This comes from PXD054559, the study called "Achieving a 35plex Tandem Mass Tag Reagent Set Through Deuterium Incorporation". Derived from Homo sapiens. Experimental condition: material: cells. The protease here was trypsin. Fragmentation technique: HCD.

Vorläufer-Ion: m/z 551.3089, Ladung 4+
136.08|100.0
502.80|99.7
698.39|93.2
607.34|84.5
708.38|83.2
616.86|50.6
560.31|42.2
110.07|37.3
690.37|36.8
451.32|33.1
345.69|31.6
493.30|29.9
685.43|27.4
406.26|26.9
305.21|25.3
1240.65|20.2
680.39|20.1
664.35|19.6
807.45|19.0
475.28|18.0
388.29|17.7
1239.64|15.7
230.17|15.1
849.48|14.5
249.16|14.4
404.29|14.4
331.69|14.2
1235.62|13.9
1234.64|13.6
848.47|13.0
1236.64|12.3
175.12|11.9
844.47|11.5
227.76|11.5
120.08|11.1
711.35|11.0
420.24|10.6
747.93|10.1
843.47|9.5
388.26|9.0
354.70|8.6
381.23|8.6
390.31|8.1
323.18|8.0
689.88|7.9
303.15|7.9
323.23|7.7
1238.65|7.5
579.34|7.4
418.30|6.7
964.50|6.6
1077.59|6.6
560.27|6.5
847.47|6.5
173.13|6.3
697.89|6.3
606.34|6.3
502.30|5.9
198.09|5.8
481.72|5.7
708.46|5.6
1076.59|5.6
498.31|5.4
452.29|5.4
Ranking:
- (tmtpro)-TSNTVYLDYRPHK(tmtpro) (secure)
Monoisotopic mass: 2201.2090 Da | Error: -1.1 ppm | Matched intensity: 65% | Bond coverage: 10 of 12 | From protein: Glycoprotein endo-alpha-1,2-mannosidase (MANEA, Q5SRI9) | Position in protein: 419-431 | Taxon: Homo sapiens | Order not shown by the fragments: Y9-R10, P11-H12
Peaks accounted for: H immonium = 110.07 | Y immonium = 136.08 | cleaved tag = 305.21 | b1 = 406.26 | y1 = 451.32 | b2-H2O = 475.28 | b2 = 493.30 | y5++ = 502.80 | y6++ = 560.31 | a3 = 579.34 | b3 = 607.34 | y7++ = 616.86 | a4 = 680.39 | y3 = 685.43 | y8-NH3++ = 689.88 | b4-H2O = 690.37 | y8++ = 698.39 | b4 = 708.38 | y9++ = 747.93 | b5 = 807.45